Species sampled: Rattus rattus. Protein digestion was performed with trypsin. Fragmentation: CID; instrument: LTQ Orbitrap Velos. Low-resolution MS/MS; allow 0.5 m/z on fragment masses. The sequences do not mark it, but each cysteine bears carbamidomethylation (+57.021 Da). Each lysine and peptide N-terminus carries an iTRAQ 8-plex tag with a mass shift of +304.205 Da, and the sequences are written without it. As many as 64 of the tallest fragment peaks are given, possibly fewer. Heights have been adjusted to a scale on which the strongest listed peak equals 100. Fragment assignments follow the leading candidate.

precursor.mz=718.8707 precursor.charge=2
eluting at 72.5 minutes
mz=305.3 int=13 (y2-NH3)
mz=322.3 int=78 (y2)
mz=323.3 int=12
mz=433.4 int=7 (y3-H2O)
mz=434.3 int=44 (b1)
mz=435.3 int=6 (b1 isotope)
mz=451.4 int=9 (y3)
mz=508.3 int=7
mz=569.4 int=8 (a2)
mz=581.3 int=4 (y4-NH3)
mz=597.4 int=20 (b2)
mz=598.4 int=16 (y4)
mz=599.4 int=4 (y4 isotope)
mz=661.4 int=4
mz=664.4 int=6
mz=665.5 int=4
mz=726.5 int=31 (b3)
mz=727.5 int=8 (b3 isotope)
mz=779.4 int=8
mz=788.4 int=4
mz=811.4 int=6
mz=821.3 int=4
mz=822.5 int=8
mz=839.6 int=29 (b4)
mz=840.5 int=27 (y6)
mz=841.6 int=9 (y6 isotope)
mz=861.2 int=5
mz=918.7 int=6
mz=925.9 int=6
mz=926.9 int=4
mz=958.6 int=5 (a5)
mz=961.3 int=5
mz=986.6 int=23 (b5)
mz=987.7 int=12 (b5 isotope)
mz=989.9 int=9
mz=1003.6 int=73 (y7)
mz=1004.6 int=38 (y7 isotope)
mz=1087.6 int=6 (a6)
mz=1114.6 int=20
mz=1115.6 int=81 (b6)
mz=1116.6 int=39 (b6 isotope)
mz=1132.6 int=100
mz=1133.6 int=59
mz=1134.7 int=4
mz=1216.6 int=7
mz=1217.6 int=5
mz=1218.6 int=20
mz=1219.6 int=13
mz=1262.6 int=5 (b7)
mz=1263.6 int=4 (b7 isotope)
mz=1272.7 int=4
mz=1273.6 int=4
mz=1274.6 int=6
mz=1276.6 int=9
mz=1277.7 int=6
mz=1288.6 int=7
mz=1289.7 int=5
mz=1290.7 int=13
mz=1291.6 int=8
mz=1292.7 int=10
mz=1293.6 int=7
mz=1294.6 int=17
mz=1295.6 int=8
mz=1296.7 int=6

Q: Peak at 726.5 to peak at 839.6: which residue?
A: They sit 113.1 apart, and that matches leucine or isoleucine (L/I) (residue mass 113.1).

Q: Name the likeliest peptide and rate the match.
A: EYELFEFR
Confidence: 99%

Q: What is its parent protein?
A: Vacuolar protein sorting-associated protein 45 (Vps45, O08700, Rattus norvegicus), residues 198 to 205.

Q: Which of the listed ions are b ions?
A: b1, b2, b3, b4, b5, b6 and b7.

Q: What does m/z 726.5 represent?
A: Peak at m/z 726.5, assigned b3: the first 3 residues (EYE), charge 1+.

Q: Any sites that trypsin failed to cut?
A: No site was missed.